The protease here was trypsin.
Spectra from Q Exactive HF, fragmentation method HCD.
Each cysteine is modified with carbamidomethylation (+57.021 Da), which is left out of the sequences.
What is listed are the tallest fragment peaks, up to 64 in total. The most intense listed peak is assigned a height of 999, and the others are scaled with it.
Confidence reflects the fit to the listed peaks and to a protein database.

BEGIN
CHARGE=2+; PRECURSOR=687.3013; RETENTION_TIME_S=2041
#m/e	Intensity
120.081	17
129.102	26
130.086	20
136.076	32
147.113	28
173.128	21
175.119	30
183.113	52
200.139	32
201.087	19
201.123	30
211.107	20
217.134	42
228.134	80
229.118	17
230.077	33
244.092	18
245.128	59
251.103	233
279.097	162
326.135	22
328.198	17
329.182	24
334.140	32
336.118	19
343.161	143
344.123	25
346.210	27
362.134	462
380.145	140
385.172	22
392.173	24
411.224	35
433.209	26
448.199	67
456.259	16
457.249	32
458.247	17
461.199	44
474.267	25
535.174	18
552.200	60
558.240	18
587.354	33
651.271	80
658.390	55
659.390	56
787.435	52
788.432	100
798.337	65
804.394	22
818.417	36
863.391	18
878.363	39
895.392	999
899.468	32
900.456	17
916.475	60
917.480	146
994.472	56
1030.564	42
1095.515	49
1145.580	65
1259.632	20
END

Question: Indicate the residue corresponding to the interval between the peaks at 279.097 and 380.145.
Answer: Observed difference: 101.048. Matching residue: threonine (T). Residue mass: 101.048.

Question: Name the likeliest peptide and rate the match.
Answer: DYTVPFVCGCR
Probability: 0.99

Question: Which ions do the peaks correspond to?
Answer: y1 (175.119); y3 (392.173); y4 (552.200); y5 (651.271); y5^2 (326.135); y6 (798.337); y7 (895.392); y7^2 (448.199); y9 (1095.515); b2 (279.097); b3 (380.145); y4-17 (535.174); y7-17 (878.363); b3-18 (362.134); b4-18 (461.199); b7-18 (804.394); a2 (251.103); internal TV-28 (173.128); internal TV-18 (183.113); internal TV (201.123); internal PF-28 (217.134); internal PF (245.128); imm(F) (120.081); imm(Y) (136.076)